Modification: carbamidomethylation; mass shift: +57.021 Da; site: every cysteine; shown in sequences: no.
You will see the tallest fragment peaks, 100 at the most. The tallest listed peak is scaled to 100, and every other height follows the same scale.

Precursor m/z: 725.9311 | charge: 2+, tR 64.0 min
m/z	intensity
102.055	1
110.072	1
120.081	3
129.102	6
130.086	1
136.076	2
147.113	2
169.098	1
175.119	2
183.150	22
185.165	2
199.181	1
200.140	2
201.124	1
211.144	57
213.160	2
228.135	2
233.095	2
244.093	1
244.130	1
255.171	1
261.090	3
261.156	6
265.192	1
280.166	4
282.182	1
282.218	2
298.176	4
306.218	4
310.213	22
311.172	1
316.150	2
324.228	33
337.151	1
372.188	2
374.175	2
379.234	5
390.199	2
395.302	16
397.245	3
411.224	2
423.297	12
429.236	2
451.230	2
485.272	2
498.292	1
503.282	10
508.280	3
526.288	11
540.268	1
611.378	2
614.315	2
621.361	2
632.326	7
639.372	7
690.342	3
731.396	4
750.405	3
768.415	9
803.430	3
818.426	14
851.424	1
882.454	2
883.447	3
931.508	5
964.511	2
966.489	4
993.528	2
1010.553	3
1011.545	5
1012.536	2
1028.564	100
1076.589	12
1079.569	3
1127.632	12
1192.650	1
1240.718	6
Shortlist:
#1 LPLVPLSVELENK: very strong
Molecular formula: C67H115N15O20 | Mass error: +2.3 ppm | Bond coverage: 11 of 12 | Neutral mass: 1449.848 Da | Order not fixed by the main ion series: L1-P2
Assigned peaks: imm E = 102.055 | y1-H2O = 129.102 | y1-NH3 = 130.086 | y1 = 147.113 | a2 = 183.150 | internal LV-CO = 185.165 | internal LS = 201.124 | b2 = 211.144 | internal LV = 213.160 | internal EN = 244.093 | y2-NH3 = 244.130 | y2 = 261.156 | internal PLS-H2O = 280.166 | internal PLS = 298.176 | b3-H2O = 306.218 | internal PLV = 310.213 | internal SVE = 316.150 | b3 = 324.228 | y3-H2O = 372.188 | y3 = 390.199 | a4 = 395.302 | internal VPLS = 397.245 | b4 = 423.297 | internal LSVE = 429.236 | y4-H2O = 485.272 | y4 = 503.282 | internal PLSVE = 526.288 | y5-H2O = 614.315 | y5 = 632.326 | internal PLSVEL = 639.372 | y6 = 731.396 | y7 = 818.426 | y8 = 931.508 | y9-H2O = 1010.553 | y9-NH3 = 1011.545 | y9 = 1028.564 | y10 = 1127.632 | y11 = 1240.718

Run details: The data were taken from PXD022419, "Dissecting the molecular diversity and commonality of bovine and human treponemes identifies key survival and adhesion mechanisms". Sample conditions: organism: Treponema phagedenis; material: cell pellet. Protease: trypsin. Instrument: Q Exactive.